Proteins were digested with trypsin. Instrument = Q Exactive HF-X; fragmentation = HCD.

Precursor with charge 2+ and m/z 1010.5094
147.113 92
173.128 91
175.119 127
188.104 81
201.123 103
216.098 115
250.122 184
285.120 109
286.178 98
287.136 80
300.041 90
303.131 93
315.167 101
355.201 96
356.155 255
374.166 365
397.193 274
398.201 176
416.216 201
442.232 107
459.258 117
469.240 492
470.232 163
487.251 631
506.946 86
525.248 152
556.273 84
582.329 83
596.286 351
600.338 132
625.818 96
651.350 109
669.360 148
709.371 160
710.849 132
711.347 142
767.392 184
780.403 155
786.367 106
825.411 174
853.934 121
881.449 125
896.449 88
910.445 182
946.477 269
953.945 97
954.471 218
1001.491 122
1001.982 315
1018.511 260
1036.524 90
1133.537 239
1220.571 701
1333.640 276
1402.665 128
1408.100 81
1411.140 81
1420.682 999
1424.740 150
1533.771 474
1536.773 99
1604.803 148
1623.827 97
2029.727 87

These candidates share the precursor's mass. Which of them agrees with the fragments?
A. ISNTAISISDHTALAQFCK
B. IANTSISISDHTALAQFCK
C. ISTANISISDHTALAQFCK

Answer: A (ISNTAISISDHTALAQFCK). Matched fragment ions of the b and y series: 25 for A, 20 for B and 22 for C.

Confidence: secure, 99%
Labelled peaks:
- 147.11: y1
- 250.12: y2
- 397.19: y3
- 525.25: y4
- 596.29: y5
- 709.37: y6
- 780.40: y7
- 881.45: y8
- 1018.51: y9
- 1133.54: y10
- 1220.57: y11
- 1333.64: y12
- 1420.68: y13
- 710.85: y13++
- 1533.77: y14
- 767.39: y14++
- 1604.80: y15
- 910.45: y17++
- 201.12: b2
- 315.17: b3
- 416.22: b4
- 487.25: b5
- 600.34: b6
- 1424.74: b14
- 1623.83: b16
- 1402.67: y13-H2O
- 398.20: b4-H2O
- 469.24: b5-H2O
- 470.23: b5-NH3
- 582.33: b6-H2O
- 669.36: b7-H2O
- 173.13: a2
- 459.26: a5
- 1001.49: parent-H2O++
- 1001.98: parent-NH3++
- 188.10: int. NT-CO
- 216.10: int. NT
- 285.12: int. SNT-H2O
- 286.18: int. TAI
- 287.14: int. NTA
- 303.13: int. SNT
- 374.17: int. SNTA
- 711.35: y13++ M+1